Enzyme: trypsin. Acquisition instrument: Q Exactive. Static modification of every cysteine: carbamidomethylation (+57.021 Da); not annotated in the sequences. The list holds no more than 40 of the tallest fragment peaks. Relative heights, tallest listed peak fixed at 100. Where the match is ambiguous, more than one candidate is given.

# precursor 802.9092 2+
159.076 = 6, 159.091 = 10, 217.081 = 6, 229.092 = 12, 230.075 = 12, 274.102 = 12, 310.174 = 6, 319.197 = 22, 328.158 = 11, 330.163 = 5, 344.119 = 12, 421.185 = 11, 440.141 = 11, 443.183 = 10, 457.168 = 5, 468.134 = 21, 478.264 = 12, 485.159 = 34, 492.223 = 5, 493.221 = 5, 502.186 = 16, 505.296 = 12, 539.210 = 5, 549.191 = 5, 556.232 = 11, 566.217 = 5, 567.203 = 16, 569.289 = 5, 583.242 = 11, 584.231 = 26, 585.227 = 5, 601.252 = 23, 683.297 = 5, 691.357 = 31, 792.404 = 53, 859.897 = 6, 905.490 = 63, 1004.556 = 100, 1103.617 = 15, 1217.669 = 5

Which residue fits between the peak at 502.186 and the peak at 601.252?
It works out to 99.066, which fits valine (V) (residue mass 99.068).

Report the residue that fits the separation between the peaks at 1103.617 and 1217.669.
The distance between the peaks is 114.052, which fits the residue mass of asparagine (N), 114.043.

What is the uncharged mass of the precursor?
It is 1603.804 Da, since (m/z − 1.00728) × 2 gives that value.

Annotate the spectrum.
319.20 (y3 +TAK); 505.30 (y5 +SV); 691.36 (y7 +GE); 792.40 (y8 +T); 905.49 (y9 +L); 1004.56 (y10 +V); 1103.62 (y11 +V); 1217.67 (y12 +N); 159.08 (b2 +SA); 274.10 (b3 +D); 502.19 (b5 +NN); 601.25 (b6 +V); 485.16 (b5-NH3); 583.24 (b6-H2O); 584.23 (b6-NH3); 683.30 (b7-NH3); 217.08 (int ES); 229.09 (int NN); 230.08 (int DN); 328.16 (int NNV); 344.12 (int DNN); 443.18 (int DNNV)

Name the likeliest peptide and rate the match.
- SADNNVVLTGESVTAK, probability 99%